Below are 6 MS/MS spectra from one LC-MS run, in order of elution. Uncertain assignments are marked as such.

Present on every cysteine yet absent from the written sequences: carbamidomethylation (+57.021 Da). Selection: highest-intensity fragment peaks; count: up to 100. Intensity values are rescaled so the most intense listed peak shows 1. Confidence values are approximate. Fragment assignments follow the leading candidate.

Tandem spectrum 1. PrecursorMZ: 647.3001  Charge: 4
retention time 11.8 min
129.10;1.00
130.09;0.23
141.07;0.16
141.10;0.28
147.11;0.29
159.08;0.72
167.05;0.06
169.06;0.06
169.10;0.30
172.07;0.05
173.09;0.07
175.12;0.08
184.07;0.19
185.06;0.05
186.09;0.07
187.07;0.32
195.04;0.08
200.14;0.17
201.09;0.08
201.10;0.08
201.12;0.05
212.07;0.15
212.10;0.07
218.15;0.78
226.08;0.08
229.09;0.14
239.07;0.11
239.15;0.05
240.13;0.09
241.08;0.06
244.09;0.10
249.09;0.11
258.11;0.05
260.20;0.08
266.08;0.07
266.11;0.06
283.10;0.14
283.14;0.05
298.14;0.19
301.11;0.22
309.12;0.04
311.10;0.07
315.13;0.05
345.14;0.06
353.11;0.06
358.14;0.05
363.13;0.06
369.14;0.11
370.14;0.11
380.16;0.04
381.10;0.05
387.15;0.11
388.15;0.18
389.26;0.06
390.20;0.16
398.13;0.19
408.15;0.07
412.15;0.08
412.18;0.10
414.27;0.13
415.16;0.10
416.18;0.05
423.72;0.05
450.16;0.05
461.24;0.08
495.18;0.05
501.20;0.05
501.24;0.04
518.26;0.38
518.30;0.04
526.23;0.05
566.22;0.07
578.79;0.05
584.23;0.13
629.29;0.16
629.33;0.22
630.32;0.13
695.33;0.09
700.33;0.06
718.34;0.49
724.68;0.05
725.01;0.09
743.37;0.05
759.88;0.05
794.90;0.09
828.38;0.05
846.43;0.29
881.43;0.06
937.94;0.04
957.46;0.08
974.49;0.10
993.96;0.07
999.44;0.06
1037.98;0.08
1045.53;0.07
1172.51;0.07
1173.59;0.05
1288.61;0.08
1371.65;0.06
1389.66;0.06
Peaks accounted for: y1-H2O (129.10); y1-NH3 (130.09); internal PA-CO (141.10); y1 (147.11); a2 (159.08); b2-H2O (169.06); internal PA (169.10); internal NG (172.07); internal AE-CO (173.09); internal AN (186.09); b2 (187.07); y2-H2O (200.14); internal AE (201.09); internal NN-CO (201.10); y2-NH3 (201.12); internal NP (212.10); y2 (218.15); internal EN-H2O (226.08); internal NN (229.09); internal EN (244.09); internal AEG (258.11); b3-H2O (283.10); internal NPA (283.14); internal PAE (298.14); b3 (301.11); internal AEN (315.13); internal TDQ (345.14); internal NGDA (358.14); y4 (390.20); b4-NH3 (398.13); internal NPAE (412.18); b4 (415.16); internal TDQA (416.18); y9++ (423.72); y5 (461.24); b5-NH3 (495.18); y6 (518.26); b6-NH3 (566.22); internal PAENGD (584.23); y7-H2O (629.29); y14++ (695.33); y8-H2O (700.33); y8 (718.34); y22+++ (724.68); y22+++ isotope (725.01); y16++ (794.90); y9 (846.43); y19++ (937.94); y10-NH3 (957.46); y10 (974.49); y20-NH3++ (993.96); y21++ (1037.98); y11 (1045.53); y12 (1173.59); y13 (1288.61); y14-H2O (1371.65); y14 (1389.66)
Candidate peptides:
* DANNPAENGDAKTDQAQKAEGAGDAK | 99%
Intensity explained: 72%
Taxon: Mus musculus
Residues whose order the peaks leave open: D1-A2, A6-E7, N8-D10, A11-K12, A19-E20, G23-D24

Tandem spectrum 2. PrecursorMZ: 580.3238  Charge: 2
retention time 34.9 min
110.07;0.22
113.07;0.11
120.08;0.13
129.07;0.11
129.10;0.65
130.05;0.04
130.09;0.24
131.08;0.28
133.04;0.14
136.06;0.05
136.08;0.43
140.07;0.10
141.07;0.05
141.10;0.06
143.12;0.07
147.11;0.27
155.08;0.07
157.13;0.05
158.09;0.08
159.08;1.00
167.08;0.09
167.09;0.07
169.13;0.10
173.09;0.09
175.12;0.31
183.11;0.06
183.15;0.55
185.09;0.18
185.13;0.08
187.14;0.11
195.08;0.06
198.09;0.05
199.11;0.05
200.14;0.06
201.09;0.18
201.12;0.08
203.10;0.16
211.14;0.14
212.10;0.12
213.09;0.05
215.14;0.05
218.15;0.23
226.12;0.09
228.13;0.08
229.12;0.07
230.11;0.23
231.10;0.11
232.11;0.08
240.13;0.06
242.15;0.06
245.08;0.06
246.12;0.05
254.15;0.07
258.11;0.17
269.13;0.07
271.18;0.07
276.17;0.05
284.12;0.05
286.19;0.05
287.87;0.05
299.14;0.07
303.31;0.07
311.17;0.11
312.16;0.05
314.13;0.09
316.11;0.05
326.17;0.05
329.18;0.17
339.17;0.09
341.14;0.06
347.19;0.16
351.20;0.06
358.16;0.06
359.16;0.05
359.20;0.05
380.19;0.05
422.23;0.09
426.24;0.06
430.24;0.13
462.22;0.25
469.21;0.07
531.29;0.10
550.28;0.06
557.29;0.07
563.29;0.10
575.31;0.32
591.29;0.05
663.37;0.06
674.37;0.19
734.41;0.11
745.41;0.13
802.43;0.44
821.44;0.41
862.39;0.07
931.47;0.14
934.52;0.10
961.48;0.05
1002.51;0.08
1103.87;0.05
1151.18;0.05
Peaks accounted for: b2 (129.07); y1-H2O (129.10); y1-NH3 (130.09); y1 (147.11); b3 (226.12); y4 (422.23); b5 (426.24); y5 (550.28); y6 (663.37); y7 (734.41); y8 (821.44); y9 (934.52)
Candidate peptides:
* GAPISAIQSTSK | 90%
Intensity explained: 18%
Taxon: Mus musculus
Residues whose order the peaks leave open: G1-A2, S9-S11
Likely co-fragmented peptide: TGAEGAVLDEAK [z=2] - b2 (159.08); y2 (218.15); b3 (230.11); y3 (347.19); b4 (359.16); y4 (462.22); y5 (575.31); y6 (674.37); y7 (745.41); y8 (802.43); y9 (931.47); y10 (1002.51)

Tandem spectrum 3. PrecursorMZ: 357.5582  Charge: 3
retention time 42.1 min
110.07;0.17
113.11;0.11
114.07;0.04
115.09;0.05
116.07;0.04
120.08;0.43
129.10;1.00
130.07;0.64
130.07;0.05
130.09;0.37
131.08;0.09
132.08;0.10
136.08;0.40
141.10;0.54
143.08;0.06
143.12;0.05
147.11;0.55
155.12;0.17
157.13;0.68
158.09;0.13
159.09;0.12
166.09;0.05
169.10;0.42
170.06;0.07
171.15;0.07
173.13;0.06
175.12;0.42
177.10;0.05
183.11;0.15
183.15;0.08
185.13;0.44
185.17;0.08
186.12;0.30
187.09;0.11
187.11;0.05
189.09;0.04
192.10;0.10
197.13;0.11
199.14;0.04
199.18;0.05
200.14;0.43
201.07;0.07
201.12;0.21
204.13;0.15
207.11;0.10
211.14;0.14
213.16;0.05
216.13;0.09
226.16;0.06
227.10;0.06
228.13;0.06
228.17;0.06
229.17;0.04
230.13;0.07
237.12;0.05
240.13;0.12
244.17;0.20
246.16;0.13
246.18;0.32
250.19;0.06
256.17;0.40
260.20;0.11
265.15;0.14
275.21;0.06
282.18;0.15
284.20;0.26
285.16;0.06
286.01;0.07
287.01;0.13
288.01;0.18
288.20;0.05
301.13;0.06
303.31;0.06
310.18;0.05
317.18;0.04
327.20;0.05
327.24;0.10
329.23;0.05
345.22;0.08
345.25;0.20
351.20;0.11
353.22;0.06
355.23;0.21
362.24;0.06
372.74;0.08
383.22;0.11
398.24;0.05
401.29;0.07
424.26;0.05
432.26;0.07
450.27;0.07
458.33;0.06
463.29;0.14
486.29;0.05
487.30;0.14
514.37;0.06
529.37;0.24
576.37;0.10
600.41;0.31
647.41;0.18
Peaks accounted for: y1-H2O (129.10); y1-NH3 (130.09); y1 (147.11); a2 (200.14); b2 (228.13); y2 (275.21); b3-NH3 (310.18); b3 (327.20); y3 (362.24); y7++ (372.74); b4 (424.26); y4 (463.29); y5 (576.37); y6 (647.41)
Candidate peptides:
* NIVPALTSKK | 90%
Intensity explained: 20%
Taxon: Mus musculus
Residues whose order the peaks leave open: N1-I2

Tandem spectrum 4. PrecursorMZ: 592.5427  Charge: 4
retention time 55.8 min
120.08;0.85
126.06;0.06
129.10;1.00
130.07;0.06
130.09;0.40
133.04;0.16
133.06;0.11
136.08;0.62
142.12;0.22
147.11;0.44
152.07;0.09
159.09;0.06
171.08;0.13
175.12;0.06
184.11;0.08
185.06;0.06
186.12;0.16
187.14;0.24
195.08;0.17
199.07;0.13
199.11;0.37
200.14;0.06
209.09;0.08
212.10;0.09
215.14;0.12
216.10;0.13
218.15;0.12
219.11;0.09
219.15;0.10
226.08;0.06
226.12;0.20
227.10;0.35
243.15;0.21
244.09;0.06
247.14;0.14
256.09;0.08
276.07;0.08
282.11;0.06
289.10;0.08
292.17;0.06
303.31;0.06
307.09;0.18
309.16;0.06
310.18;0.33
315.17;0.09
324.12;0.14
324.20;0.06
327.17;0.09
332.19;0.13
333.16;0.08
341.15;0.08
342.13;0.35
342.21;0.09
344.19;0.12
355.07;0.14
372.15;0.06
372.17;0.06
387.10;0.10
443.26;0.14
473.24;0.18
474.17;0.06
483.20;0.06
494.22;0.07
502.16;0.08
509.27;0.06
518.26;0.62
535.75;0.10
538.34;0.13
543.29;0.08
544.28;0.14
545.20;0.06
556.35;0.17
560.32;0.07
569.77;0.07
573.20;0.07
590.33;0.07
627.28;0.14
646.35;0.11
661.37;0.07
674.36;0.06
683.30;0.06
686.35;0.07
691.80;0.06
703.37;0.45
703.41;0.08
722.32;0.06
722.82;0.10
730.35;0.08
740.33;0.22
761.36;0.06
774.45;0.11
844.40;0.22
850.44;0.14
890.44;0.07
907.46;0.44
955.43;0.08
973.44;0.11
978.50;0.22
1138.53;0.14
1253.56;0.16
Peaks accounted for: imm. F (120.08); y1-H2O (129.10); y1-NH3 (130.09); imm. C(cam) (133.04); y1 (147.11); a2 (187.14); y2-H2O (200.14); b2 (215.14); y2 (218.15); internal GKG (243.15); internal CAG (289.10); y3-NH3 (315.17); internal PED-H2O (324.12); y3 (332.19); internal FAN (333.16); internal NPE (341.15); internal PED (342.13); internal NKV (342.21); internal TNK (344.19); internal GENA (372.15); internal TNKV (443.26); internal PEDC (502.16); y5 (518.26); b5-H2O (538.34); b5 (556.35); y11++ (569.77); internal PEDCA (573.20); y12++ (627.28); y6 (646.35); y7-NH3 (686.35); y13++ (691.80); y7 (703.37); b6 (703.41); y14++ (740.33); b7 (774.45); y8 (850.44); y9-NH3 (890.44); y9 (907.46); y10 (978.50); y11 (1138.53); y12 (1253.56)
Candidate peptides:
* ITNKVFANPEDCAGFGKGENAK | 99%
Intensity explained: 55%
Taxon: Mus musculus
Residues whose order the peaks leave open: I1-T2, N3-V5, G18-E19

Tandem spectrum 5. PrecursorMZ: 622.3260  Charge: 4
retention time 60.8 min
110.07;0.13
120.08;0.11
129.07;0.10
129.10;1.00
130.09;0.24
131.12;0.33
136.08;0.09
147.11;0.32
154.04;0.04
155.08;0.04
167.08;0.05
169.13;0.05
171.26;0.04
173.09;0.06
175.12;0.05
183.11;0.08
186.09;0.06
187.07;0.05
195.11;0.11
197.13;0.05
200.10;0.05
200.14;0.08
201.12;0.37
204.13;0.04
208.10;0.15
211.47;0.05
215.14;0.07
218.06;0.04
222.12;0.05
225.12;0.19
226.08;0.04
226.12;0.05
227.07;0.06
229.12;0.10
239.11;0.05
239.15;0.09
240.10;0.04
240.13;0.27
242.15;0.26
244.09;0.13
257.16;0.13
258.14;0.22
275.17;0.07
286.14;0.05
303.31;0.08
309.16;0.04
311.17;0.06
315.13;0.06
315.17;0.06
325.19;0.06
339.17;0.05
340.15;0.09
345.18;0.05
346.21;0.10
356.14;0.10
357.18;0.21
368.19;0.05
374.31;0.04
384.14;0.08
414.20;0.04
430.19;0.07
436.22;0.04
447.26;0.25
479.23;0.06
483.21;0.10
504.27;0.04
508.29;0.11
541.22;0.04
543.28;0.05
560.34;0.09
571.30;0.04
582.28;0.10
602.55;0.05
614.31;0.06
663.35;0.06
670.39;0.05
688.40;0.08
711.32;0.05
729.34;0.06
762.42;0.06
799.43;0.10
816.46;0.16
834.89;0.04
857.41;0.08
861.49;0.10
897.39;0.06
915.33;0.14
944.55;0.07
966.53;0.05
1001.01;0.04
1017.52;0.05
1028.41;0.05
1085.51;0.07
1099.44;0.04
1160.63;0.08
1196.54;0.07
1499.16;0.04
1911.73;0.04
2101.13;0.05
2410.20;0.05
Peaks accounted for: y1-H2O (129.10); y1-NH3 (130.09); y1 (147.11); b2-NH3 (225.12); b2 (242.15); y2-H2O (257.16); y2-NH3 (258.14); y2 (275.17); internal QGE (315.13); internal GEK (315.17); b3-H2O (339.17); b3-NH3 (340.15); internal SEK (345.18); y3 (346.21); b3 (357.18); internal DLQG (414.20); internal GEKD (430.19); y4 (447.26); y5 (560.34); y6-H2O (670.39); y6 (688.40); y7-NH3 (799.43); y7 (816.46); y8 (944.55); y10 (1160.63)
Candidate peptides:
* LQDLQGEKDALDSEKQQITAQK | 99%
Intensity explained: 42%
Taxon: Mus musculus
Residues whose order the peaks leave open: L1-Q2, L4-D12, S13-E14

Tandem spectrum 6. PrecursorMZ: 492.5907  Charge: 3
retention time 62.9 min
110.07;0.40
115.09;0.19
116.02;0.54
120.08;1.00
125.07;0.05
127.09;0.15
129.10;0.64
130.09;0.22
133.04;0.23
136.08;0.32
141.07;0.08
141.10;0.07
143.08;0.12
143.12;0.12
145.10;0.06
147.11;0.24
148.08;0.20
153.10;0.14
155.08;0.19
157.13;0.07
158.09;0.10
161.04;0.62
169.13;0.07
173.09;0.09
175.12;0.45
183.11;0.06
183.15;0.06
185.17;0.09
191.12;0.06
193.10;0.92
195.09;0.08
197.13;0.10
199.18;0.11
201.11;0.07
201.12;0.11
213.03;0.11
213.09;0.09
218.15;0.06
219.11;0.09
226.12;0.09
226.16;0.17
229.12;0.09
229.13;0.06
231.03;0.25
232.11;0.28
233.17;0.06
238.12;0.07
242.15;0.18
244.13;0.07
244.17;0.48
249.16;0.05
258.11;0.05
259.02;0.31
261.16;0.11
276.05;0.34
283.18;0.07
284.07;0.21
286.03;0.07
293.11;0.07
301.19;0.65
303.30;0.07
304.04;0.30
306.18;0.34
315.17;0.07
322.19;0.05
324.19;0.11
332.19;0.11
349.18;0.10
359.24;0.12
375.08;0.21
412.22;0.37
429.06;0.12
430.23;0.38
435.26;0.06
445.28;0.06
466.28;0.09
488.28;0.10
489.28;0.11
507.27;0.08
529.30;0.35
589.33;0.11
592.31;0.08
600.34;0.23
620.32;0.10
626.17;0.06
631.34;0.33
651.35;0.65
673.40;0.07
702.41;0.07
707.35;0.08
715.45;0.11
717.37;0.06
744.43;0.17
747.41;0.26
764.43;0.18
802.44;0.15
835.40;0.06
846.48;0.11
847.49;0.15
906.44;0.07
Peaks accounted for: a1 (133.04); y1-NH3 (158.09); y1 (175.12); a2 (232.11); y3 (349.18); y5 (592.31); y7 (802.44)
Candidate peptides:
* CVVLSDPLKDSSR | 60%
* none of these | 40%
Likely co-fragmented peptide: GALLGEINAK [z=2] - y1 (147.11); y2 (218.15); b3 (242.15); y3 (332.19); y4 (445.28); y6 (631.34); y7 (744.43)

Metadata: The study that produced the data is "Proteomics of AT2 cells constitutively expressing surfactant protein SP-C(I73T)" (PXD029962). Origin (species): Mus musculus. AT2 cells isolated, proteins extracted by MPLEx, reduced, alkylated, trypsin digested, C18 desalted; nanoLC (70 cm C18) on Q Exactive HF-X, data-dependent HCD, label-free. Experimental condition: strain: C57BL/6J; material: isolated lung alveolar type 2 cells; genotype: wild type (WT/CreERT). Digestion protease: trypsin. Fragmentation | HCD.